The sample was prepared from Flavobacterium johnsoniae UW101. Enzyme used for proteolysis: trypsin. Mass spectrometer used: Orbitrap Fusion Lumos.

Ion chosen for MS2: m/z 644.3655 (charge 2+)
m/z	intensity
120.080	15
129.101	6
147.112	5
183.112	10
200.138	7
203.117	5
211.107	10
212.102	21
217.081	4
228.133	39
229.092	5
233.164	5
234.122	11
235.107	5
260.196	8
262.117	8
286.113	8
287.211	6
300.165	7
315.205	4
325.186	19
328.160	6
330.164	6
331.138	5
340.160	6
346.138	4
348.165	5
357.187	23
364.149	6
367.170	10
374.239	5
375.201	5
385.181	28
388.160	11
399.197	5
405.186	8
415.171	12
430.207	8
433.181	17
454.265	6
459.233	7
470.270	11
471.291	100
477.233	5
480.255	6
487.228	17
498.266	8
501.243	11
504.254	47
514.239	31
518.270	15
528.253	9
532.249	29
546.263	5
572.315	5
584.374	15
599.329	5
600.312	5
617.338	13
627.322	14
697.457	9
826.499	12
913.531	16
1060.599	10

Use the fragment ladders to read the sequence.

The 2+ precursor ion, m/z 644.3655, has neutral mass 1286.716 Da.

In the y series, reading runs from the C-terminus and begins at water plus a proton (19.018):
y1 147.112: +128.094 = K
y2 260.196: +113.084 = L/I
y3 374.239: +114.043 = N
y4 471.291: +97.052 = P
y5 584.374: +113.083 = L/I
y6 697.457: +113.083 = L/I
y7 826.499: +129.042 = E
y8 913.531: +87.032 = S
y9 1060.599: +147.068 = F
Remaining mass between the last y ion and MH+: 227.12 = perhaps A + R, or L/I + N, or Q + V (order unknown)

b series | from N-terminus | start H+ (1.007):
b2 228.133: +227.126 = perhaps A + R, or L/I + N, or Q + V (order unknown)
b3 375.201: +147.068 = F

Result: [227.126]FSELLPNLK, incomplete where a mass is shown. Each L may be isoleucine.

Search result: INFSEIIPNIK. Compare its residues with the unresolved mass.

227.126 Da is IN, whose residues add up to 227.127.
Total: 1286.723 Da calculated, 1286.716 Da from the precursor.

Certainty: almost certain
Ion assignments:
* 147.112 = y(1)
* 260.196 = y(2)
* 374.239 = y(3)
* 471.291 = y(4)
* 584.374 = y(5)
* 697.457 = y(6)
* 826.499 = y(7)
* 913.531 = y(8)
* 1060.599 = y(9)
* 228.133 = b(2)
* 375.201 = b(3)
* 129.101 = y(1)-H2O
* 454.265 = y(4)-NH3
* 211.107 = b(2)-NH3
* 357.187 = b(3)-H2O
* 200.138 = a(2)
* 325.186 = int(IPN)
* 330.164 = int(SEI)
* 346.138 = int(FSE-H2O)
* 364.149 = int(FSE)
* 477.233 = int(FSEI)
* 120.080 = Imm-F